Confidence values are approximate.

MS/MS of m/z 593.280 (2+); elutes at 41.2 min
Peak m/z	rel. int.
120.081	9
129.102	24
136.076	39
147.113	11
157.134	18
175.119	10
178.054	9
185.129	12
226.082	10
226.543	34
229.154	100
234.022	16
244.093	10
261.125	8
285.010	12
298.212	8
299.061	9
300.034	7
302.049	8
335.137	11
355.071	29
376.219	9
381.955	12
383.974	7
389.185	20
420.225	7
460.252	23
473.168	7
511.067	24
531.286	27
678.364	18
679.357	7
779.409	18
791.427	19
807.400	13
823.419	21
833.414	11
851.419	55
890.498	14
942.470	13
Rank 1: QDYTFAPTSR
ID confidence: 99%
Theoretical neutral mass: 1184.5462 Da
Annotation: immonium F (120.081), immonium Y (136.076), y1 (175.119), b2-18 (226.082), b2 (244.093), y4 (460.252), y5 (531.286), y6 (678.364), y7 (779.409), y8 (942.470)

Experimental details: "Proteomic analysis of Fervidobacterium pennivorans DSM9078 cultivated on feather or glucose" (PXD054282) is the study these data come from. Origin (species): Fervidobacterium pennivorans DSM 9078. Sample conditions: strain: DSM 9078; genome: CP003260. Enzymatic digestion was performed using trypsin. Spectrometer: Orbitrap Exploris 480.